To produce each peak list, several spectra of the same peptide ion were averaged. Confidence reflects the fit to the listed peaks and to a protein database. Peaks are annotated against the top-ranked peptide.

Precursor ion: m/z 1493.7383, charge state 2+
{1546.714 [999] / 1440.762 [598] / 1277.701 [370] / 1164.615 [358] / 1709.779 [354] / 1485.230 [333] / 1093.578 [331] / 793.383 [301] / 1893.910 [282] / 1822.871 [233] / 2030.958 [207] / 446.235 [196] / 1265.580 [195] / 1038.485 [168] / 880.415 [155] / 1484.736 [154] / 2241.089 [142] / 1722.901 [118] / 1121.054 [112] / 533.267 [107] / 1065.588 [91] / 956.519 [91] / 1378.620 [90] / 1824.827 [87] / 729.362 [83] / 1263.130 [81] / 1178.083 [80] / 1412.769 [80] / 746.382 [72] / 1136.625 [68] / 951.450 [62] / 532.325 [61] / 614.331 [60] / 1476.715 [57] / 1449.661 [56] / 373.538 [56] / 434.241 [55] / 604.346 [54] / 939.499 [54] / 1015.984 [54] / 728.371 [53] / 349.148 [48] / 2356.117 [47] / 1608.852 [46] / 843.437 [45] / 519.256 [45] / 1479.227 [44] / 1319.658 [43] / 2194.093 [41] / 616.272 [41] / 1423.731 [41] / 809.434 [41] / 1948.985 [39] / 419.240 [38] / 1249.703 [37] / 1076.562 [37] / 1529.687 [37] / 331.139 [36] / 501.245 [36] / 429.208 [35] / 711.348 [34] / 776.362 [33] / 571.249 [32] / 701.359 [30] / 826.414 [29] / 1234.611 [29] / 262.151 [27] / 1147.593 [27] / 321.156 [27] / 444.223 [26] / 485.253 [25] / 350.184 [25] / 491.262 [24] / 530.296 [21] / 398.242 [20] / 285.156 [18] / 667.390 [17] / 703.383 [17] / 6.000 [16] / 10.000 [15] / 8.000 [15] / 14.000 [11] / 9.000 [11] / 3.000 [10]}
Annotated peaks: {"y2": 262.15, "int GLN": 285.16, "a4": 321.16, "b4-H2O": 331.14, "b4": 349.15, "int IGLN": 398.24, "int PIHA": 419.24, "y4-NH3": 429.21, "b5-H2O": 444.22, "y4": 446.24, "int HALY": 485.25, "a6": 491.26, "b6-H2O": 501.25, "b6": 519.26, "int PIHAL": 532.33, "y5": 533.27, "b7-H2O": 614.33, "b8-H2O": 728.37, "b8-NH3": 729.36, "b8": 746.38, "y7-NH3": 776.36, "y7": 793.38, "b9-NH3": 826.41, "b9": 843.44, "y8": 880.42, "b10-NH3": 939.50, "y9": 951.45, "b10": 956.52, "y19^2+": 1015.98, "y10": 1038.49, "a11": 1065.59, "b11-NH3": 1076.56, "b11": 1093.58, "y21^2+": 1121.05, "a12": 1136.63, "b12-NH3": 1147.59, "b12": 1164.62, "y22^2+": 1178.08, "y23^2+": 1234.61, "a13": 1249.70, "y24^2+": 1263.13, "b13": 1277.70, "b26^2+": 1319.66, "y13": 1378.62, "a14": 1412.77, "b14-NH3": 1423.73, "b14": 1440.76, "y14": 1449.66, "p-H2O^2+": 1484.74, "p-NH3^2+": 1485.23, "y15-NH3": 1529.69, "y15": 1546.71, "b16": 1608.85, "y16": 1709.78, "b17": 1722.90, "y17": 1822.87, "y18": 1893.91, "b19": 1948.99, "y19": 2030.96, "b22": 2194.09, "y21": 2241.09}
Assignment: GGSFIGLNPIHALYPANPESASPYSPSSR
Estimated confidence: 0.99
Modified residues: none
Intensity explained: 89%
Protein: 4-alpha-glucanotransferase (malQ, P15977)
Location: 178-206

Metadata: The sample comes from Escherichia coli. Fragmented using HCD.